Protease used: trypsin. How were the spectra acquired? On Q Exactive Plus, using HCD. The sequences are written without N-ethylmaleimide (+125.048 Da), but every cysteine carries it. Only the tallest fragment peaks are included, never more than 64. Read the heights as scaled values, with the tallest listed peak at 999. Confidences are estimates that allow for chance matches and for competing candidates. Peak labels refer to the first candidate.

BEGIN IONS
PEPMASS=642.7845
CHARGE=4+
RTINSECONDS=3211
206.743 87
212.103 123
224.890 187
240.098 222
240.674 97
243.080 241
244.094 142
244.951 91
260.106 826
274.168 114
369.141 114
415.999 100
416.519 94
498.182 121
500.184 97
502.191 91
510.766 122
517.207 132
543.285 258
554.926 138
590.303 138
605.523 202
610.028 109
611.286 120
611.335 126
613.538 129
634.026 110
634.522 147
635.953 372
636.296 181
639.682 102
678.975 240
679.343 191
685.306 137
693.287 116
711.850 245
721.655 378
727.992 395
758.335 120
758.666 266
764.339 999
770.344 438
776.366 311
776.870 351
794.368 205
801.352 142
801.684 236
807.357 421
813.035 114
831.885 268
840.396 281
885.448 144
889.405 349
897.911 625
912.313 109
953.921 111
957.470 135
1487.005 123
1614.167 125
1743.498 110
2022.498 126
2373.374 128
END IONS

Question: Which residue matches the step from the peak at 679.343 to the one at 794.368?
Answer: The spacing comes out at 115.025. That corresponds to aspartate (D), residue mass 115.027.

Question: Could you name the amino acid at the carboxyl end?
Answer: Lysine, symbol K.

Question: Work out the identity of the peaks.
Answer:
* 243.080 = b2-NH3
* 260.106 = b2
* 500.184 = b4-NH3
* 517.207 = b4
* 590.303 = y10++
* 610.028 = y20++++
* 679.343 = y6
* 711.850 = y12++
* 770.344 = y19+++
* 776.366 = y13++
* 776.870 = y13++ isotope
* 794.368 = y7
* 813.035 = y20+++
* 831.885 = y14-NH3++
* 840.396 = y14++
* 889.405 = y15-NH3++
* 897.911 = y15++

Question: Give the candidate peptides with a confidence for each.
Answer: MQQEEQDQEQDKEKDEFNAAK
How sure: firm, 99%